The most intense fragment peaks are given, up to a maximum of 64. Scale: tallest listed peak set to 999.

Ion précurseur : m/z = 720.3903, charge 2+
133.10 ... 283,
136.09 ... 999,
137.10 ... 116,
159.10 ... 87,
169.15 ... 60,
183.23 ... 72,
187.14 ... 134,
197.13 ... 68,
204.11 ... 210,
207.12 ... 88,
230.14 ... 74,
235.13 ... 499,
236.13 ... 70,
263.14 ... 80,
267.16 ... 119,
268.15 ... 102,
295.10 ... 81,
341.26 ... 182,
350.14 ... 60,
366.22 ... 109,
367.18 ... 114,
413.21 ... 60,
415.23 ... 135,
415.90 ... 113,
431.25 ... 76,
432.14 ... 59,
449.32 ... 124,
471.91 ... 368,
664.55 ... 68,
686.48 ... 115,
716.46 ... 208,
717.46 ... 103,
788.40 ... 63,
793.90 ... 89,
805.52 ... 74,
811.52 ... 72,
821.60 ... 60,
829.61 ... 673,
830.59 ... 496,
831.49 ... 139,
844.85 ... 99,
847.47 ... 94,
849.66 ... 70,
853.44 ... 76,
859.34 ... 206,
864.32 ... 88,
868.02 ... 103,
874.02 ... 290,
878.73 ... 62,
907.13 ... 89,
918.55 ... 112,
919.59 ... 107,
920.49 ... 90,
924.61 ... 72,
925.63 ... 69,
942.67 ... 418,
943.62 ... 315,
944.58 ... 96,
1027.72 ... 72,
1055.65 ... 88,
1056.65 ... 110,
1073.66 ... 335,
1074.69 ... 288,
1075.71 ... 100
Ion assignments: 133.10 is y1 +N | 204.11 is y2 +A | 367.18 is y3 +Y | 235.13 is b2 +HP | 449.32 is b4 +TI | 716.46 is b7 +PIG | 829.61 is b8 +L | 942.67 is b9 +L | 471.91 is b9^2 | 1073.66 is b10 +M | 187.14 is y2-NH3 | 350.14 is y3-NH3 | 431.25 is b4-H2O | 811.52 is b8-H2O | 924.61 is b9-H2O | 1055.65 is b10-H2O | 207.12 is a2 | 136.09 is imm(Y) | 717.46 is b7+i | 943.62 is b9+i | 1074.69 is b10+i
Possible peptides:
#1 HPTIPIGLLMYAN (99%)
Chemical formula: C67H106N16O17S
Precursor mass error: +1.2 ppm
Cleavages seen: 8 of 12
Stretches of unproven order: H1-P2, T3-I4, P5-G7

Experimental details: Protein digestion was performed with trypsin. The peptide ions were fragmented by HCD; the mass spectrometer was Orbitrap Fusion. Fragment m/z values are accurate only to about 0.5.